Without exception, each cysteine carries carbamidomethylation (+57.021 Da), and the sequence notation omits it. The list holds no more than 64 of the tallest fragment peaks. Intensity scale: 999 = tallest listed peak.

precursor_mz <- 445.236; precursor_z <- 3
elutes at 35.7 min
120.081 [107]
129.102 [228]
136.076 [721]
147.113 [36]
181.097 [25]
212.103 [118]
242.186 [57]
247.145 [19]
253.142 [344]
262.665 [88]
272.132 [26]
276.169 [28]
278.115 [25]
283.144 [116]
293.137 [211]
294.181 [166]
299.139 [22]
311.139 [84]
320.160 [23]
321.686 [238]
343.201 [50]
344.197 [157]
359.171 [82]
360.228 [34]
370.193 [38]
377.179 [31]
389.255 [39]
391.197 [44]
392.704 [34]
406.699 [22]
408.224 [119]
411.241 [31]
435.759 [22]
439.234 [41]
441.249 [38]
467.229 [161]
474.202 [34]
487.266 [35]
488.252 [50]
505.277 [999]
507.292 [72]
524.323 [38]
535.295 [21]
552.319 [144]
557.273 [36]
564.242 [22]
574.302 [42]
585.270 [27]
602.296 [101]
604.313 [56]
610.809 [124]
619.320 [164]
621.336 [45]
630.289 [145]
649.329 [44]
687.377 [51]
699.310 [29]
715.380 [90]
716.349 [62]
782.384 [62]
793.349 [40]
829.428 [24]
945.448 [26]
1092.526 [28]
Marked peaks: immonium F 120.081; y1-H2O 129.102; immonium Y 136.076; y1 147.113; int NP 212.103; b2 242.186; y4++ 253.142; y2-H2O 276.169; int YN 278.115; int FY-CO 283.144; y2 294.181; int FY 311.139; int PNF 359.171; b3 389.255; y3-NH3 391.197; b6-NH3++ 406.699; y3 408.224; prec-H2O+++ 439.234; int FYY 474.202; y4-H2O 487.266; y4-NH3 488.252; y4 505.277; a4 524.323; b4-NH3 535.295; b4 552.319; y5-NH3 602.296; y9++ 610.809; y5 619.320; b5 715.380; y6 782.384; b6 829.428; y7 945.448
Best hit: LKFYYNPNFK 99%
Matched intensity: 69% | Precursor neutral mass: 1332.686 Da | Order not fixed by the main ion series: none

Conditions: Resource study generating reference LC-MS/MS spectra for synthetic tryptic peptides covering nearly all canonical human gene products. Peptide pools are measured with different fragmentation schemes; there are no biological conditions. The sample: run type: standard. Frag. method: HCD. Origin: chemical peptide synthesis.